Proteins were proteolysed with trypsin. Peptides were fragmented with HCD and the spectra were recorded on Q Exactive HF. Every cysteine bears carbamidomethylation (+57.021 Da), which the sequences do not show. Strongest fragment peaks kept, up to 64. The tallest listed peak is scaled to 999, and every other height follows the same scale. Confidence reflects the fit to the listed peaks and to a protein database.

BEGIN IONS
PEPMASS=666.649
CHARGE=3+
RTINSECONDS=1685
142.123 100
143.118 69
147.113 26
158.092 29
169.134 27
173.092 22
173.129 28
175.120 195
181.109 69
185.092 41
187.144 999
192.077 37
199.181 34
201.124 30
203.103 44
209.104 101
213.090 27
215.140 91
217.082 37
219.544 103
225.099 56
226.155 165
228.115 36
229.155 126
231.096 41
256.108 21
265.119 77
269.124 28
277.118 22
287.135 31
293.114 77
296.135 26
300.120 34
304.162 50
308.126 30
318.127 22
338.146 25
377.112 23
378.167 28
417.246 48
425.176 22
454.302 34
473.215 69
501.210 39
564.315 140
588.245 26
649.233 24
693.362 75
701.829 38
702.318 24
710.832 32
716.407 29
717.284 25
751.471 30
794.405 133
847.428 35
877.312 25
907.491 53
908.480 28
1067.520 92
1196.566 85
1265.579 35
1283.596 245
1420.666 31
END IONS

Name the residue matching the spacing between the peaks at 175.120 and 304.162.
The two peaks differ by 129.042; this matches glutamate (E), residue mass 129.043.

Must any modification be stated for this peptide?
No, none.

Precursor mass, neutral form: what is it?
1996.925 Da; that is (m/z − 1.00728) times 3.

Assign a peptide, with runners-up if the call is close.
TIYEAHSECLTEFIER
Reliability: confident, 99%

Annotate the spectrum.
175.120 y1; 304.162 y2; 417.246 y3; 564.315 y4; 693.362 y5; 794.405 y6; 907.491 y7; 1067.520 y8; 1196.566 y9; 1283.596 y10; 1420.666 y11; 710.832 y11++; 215.140 b2; 158.092 y1-NH3; 287.135 y2-NH3; 1265.579 y10-H2O; 701.829 y11-H2O++; 702.318 y11-NH3++; 187.144 a2; 181.109 int. AH-CO; 203.103 int. TE-CO; 209.104 int. AH; 217.082 int. SE; 225.099 int. HS; 231.096 int. TE; 265.119 int. YE-CO; 277.118 int. EF; 293.114 int. YE; 296.135 int. AHS; 338.146 int. EAH; 377.112 int. SEC; 378.167 int. TEF; 425.176 int. EAHS; 501.210 int. YEAH

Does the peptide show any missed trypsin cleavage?
Missed sites: 0.

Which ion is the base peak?
Identity of m/z 187.144: a2 - the first 2 residues (TI), charge 1+, minus CO.

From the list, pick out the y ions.
y1, y2, y3, y4, y5, y6, y7, y8, y9, y10 and y11.